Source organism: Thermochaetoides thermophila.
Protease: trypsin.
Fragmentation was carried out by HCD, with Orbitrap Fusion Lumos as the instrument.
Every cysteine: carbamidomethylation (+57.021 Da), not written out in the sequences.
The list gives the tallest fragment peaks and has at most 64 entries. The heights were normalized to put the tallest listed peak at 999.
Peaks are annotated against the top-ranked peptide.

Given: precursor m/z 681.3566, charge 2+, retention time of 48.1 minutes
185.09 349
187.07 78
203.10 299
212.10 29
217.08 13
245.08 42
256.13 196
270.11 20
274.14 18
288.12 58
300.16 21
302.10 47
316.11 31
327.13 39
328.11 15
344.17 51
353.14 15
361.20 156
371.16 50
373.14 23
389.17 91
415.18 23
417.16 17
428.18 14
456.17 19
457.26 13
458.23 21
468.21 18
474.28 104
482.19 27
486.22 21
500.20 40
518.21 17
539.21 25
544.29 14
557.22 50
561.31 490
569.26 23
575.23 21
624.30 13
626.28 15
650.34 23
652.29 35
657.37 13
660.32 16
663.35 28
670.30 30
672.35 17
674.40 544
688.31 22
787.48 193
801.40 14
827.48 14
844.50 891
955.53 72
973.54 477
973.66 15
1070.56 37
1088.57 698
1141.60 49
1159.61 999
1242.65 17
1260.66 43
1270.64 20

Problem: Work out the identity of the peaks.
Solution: y(2) +WR (361.20), y(3) +L (474.28), y(4) +S (561.31), y(5) +L (674.40), y(6) +L (787.48), y(7) +G (844.50), y(8) +E (973.54), y(9) +D (1088.57), y(10) +A (1159.61), y(11) +T (1260.66), b(2) +TT (203.10), b(3) +A (274.14), b(4) +D (389.17), b(5) +E (518.21), b(6) +G (575.23), b(7) +L (688.31), b(8) +L (801.40), y(2)-NH3 (344.17), y(3)-NH3 (457.26), y(4)-NH3 (544.29), y(5)-NH3 (657.37), y(7)-NH3 (827.48), y(8)-H2O (955.53), y(9)-H2O (1070.56), y(10)-H2O (1141.60), y(11)-H2O (1242.65), b(2)-H2O (185.09), b(3)-H2O (256.13), b(4)-H2O (371.16), b(5)-H2O (500.20), b(6)-H2O (557.22), b(7)-H2O (670.30), a(7) (660.32), precursor-H2O++ (672.35), internal AD (187.07), internal DE-CO (217.08), internal DE (245.08), internal TAD-H2O (270.11), internal TAD (288.12), internal EGL (300.16), internal DEG (302.10), internal ADE (316.11), internal ADEG (373.14), internal DEGL (415.18), internal TADE (417.16)

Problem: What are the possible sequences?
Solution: TTADEGLLSLWR
Chance of being right: 0.99
Other contenders: none

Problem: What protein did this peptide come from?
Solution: ADP/ATP translocase (CTHT_0015330, G0S1Y8, Chaetomium thermophilum), residues 69 to 80.